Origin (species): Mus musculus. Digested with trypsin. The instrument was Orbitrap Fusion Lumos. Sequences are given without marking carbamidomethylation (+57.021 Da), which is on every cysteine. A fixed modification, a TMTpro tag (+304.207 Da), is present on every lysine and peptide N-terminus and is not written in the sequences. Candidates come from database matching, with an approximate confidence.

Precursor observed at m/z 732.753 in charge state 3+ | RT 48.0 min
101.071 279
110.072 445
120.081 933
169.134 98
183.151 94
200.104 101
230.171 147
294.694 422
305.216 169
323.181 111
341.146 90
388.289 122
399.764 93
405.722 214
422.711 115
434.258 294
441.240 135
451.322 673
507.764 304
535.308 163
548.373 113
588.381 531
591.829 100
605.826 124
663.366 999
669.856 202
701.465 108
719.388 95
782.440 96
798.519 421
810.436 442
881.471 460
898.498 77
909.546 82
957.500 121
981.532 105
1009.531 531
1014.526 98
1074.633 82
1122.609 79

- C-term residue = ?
  Residue: lysine (K).

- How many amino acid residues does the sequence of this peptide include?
  Residues: 13.

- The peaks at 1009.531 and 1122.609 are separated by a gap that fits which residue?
  A gap of 113.078 fits leucine or isoleucine (L/I), residue mass 113.084.

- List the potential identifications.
  ETQFAQIFEPLHK
P(correct): 99%

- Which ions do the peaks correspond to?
  imm. Q: 101.071
imm. H: 110.072
imm. F: 120.081
AQ internal: 200.104
y2++: 294.694
intact tag: 305.216
y4++: 399.764
b1: 434.258
y1: 451.322
b2: 535.308
y2: 588.381
b3: 663.366
y3: 701.465
a4: 782.440
y4: 798.519
b4: 810.436
b5: 881.471
y5-H2O: 909.546
a6: 981.532
b6: 1009.531
y6: 1074.633
b7: 1122.609

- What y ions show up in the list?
  y1, y2, y3, y4 and y6.

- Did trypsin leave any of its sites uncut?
  The peptide contains none.

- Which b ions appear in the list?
  b1, b2, b3, b4, b5, b6 and b7.